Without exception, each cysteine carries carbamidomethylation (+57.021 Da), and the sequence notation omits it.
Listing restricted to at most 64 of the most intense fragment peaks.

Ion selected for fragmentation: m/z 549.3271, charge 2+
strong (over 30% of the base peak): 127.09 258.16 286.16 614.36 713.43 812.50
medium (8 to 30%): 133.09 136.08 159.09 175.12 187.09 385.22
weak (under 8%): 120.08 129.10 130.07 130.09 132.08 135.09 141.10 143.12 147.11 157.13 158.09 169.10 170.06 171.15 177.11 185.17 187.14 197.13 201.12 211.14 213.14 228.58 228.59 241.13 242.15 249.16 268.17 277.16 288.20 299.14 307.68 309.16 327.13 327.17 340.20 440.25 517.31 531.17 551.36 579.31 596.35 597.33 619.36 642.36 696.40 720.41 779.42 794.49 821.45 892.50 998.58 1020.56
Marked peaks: y1+ +R = 175.12, y2+ +L = 288.20, y4+ +TQ = 517.31, y5+ +P = 614.36, y5++ = 307.68, y6+ +V = 713.43, y7+ +V = 812.50, y8+ +W = 998.58, b2+ +VW = 286.16, b3+ +V = 385.22, y1-NH3+ = 158.09, y5-H2O+ = 596.35, y5-NH3+ = 597.33, y6-NH3+ = 696.40, y7-H2O+ = 794.49, a2+ = 258.16, internal VP = 197.13, internal QL = 242.15, internal PTQ-H2O = 309.16, internal PTQ = 327.17, internal PTQL = 440.25, Imm-W = 159.09
Hits:
* VWVVPTQLR (99%)
Chemical formula: C52H84N14O12; Bond coverage: 7 of 8; Taxon: Homo sapiens; Precursor neutral mass: 1096.640 Da

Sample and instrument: Source species: Homo sapiens. Recorded for this sample: material: stress granule immunoprecipitate; genotype: FUS P525L; treatment: anti-GFP pull-down (GFP-G3BP1); stress: sodium arsenite 0.5 mM. enzyme=trypsin. Measured on Orbitrap Exploris 480 (HCD).